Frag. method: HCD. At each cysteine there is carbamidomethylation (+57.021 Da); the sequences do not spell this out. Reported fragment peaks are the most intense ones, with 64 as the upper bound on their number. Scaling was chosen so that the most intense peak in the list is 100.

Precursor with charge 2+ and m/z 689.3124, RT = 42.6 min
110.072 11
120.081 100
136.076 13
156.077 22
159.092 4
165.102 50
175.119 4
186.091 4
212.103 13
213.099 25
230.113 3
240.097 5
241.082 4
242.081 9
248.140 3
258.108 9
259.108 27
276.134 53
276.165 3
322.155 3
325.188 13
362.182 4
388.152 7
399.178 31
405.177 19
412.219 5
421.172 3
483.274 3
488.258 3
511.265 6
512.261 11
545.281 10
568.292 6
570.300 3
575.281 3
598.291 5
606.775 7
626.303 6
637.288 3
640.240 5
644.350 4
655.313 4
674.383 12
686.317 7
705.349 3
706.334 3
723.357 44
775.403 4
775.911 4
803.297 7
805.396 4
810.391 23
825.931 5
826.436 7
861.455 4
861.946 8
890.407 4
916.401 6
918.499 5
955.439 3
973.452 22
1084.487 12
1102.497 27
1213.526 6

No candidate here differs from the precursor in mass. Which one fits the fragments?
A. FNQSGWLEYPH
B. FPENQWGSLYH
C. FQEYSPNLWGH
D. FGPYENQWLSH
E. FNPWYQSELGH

Choice C, FQEYSPNLWGH. Matched b and y ions per candidate: 1 for A, 2 for B, 12 for C, 1 for D and 2 for E.

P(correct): 0.99
Marked peaks: imm(H) (110.07); imm(F) (120.08); imm(Y) (136.08); y1 (156.08); imm(W) (159.09); internal PN (212.10); y2 (213.10); internal QE-CO (230.11); internal QE-H2O (240.10); a2 (248.14); internal QE (258.11); b2-NH3 (259.11); b2 (276.13); internal PNL (325.19); y6(2+) (362.18); b3-NH3 (388.15); y3 (399.18); b3 (405.18); internal SPNL (412.22); internal QEY (421.17); internal PNLW (511.27); y4 (512.26); internal PNLWG (568.29); y10-H2O(2+) (606.78); y5 (626.30); y6-NH3 (706.33); y6 (723.36); y7 (810.39); y8-H2O (955.44); y8 (973.45); y9-H2O (1084.49); y9 (1102.50); y10-NH3 (1213.53)